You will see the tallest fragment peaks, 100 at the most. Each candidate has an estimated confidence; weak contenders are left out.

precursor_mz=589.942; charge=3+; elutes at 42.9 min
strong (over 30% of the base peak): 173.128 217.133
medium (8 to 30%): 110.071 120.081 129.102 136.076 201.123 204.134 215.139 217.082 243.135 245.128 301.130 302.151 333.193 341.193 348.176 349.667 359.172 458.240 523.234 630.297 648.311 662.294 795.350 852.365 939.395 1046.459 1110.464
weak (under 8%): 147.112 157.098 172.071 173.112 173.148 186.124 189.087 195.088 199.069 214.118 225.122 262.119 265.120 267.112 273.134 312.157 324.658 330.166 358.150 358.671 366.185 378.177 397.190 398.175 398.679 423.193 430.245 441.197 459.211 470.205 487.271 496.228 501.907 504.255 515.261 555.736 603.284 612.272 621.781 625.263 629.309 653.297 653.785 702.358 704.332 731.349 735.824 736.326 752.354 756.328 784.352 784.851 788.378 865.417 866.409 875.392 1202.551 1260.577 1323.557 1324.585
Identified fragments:
- 147.112: y1
- 204.134: y2
- 341.193: y3
- 504.255: y4
- 648.311: y6
- 324.658: y6++
- 795.350: y7
- 398.175: y7++
- 852.365: y8
- 939.395: y9
- 470.205: y9++
- 1110.464: y11
- 555.736: y11++
- 1323.557: y14
- 662.294: y14++
- 735.824: y15++
- 784.352: y16++
- 523.234: y16+++
- 201.123: b2
- 129.102: y1-H2O
- 186.124: y2-H2O
- 630.297: y6-H2O
- 731.349: y7-CH4SO
- 1046.459: y11-CH4SO
- 1202.551: y13-CH4SO
- 625.263: y13-NH3++
- 653.785: y14-NH3++
- 752.354: y16-CH4SO++
- 173.128: a2
- 157.098: internal-GV
- 172.071: internal-GN
- 195.088: internal-HG
- 214.118: internal-GGV
- 217.133: internal-PF-CO
- 245.128: internal-PF
- 262.119: internal-FGG
- 273.134: internal-YH-CO
- 301.130: internal-YH
- 302.151: internal-PFG
- 358.150: internal-YHG
- 359.172: internal-PFGG
- 458.240: internal-PFGGV
- 515.261: internal-PFGGVG
- 110.071: immonium H
- 120.081: immonium F
- 136.076: immonium Y
- 736.326: y15++ isotope
- 784.851: y16++ isotope
Leading candidate: SLPFGGVGNSGM[+15.9949]GSYHGK
Estimated probability: 0.99
Modified residues: oxidation on M12
Chemical formula: C76H114N22O25S
Theoretical neutral mass: 1766.8046 Da
Share of listed intensity explained: 70%
Bonds covered: 12 of 17
Species: Homo sapiens
Observed mass: 1766.804 Da
Order taken from the database: S1-L2, G5-V7, G8-N9, G13-S14

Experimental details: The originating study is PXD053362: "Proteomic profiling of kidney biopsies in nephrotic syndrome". Species of origin: Homo sapiens. Experimental condition: material: laser-microdissected kidney biopsy tissue (FFPE); clinical group: idiopathic nephrotic syndrome. Proteins were digested with trypsin. Setup: Orbitrap Exploris 480, HCD.